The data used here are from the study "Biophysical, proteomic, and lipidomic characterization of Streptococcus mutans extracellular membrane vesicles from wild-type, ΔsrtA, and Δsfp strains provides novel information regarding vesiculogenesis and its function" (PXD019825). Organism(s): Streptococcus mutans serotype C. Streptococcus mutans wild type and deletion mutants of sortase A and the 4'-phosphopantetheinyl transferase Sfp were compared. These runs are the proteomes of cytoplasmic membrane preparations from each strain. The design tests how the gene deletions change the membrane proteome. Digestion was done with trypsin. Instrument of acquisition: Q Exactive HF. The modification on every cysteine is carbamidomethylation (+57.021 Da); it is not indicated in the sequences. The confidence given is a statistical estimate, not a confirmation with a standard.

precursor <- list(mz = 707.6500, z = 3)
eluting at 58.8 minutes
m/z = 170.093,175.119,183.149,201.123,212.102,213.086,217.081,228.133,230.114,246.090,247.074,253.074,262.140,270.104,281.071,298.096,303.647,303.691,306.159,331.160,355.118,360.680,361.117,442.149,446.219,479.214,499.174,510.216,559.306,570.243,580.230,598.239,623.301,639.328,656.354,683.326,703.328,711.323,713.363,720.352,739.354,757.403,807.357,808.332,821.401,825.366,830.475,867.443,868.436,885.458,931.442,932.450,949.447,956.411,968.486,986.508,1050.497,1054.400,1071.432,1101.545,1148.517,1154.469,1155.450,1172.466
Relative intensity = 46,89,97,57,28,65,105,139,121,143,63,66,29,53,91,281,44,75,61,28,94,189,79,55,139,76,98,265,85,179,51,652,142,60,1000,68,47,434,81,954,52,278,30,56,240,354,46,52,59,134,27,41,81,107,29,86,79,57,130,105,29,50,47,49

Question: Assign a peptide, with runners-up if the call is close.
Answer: CHGSGVINMDTQTPLGM(ox)MR
Reliability: fairly confident
Other possibilities: CHGSGVINMDTQTPLGMM(ox)R (doubtful)

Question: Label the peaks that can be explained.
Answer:
  175.119 y1
  306.159 y2
  510.216 y4
  623.301 y5
  720.352 y6
  360.680 y6++
  821.401 y7
  1050.497 y9
  298.096 b2
  355.118 b3
  442.149 b4
  499.174 b5
  598.239 b6
  711.323 b7
  825.366 b8
  956.411 b9
  1071.432 b10
  446.219 y4-CH4SO
  656.354 y6-CH4SO
  703.328 y6-NH3
  757.403 y7-CH4SO
  885.458 y8-CH4SO
  931.442 y8-H2O
  986.508 y9-CH4SO
  580.230 b6-H2O
  807.357 b8-H2O
  808.332 b8-NH3
  1054.400 b10-NH3
  1154.469 b11-H2O
  1155.450 b11-NH3
  270.104 a2
  570.243 a6
  683.326 a7
  212.102 TQ-H2O internal
  217.081 DT internal
  228.133 IN internal
  230.114 TQ internal
  246.090 NM internal
  247.074 MD internal
  331.160 TQT internal
  361.117 NMD internal

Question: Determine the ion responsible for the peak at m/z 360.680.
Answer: m/z 360.680 corresponds to y6++, i.e. the last 6 residues (PLGMMR), charge 2+.

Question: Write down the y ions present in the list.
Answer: y1, y2, y4, y5, y6, y7 and y9.

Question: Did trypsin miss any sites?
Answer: The peptide contains none.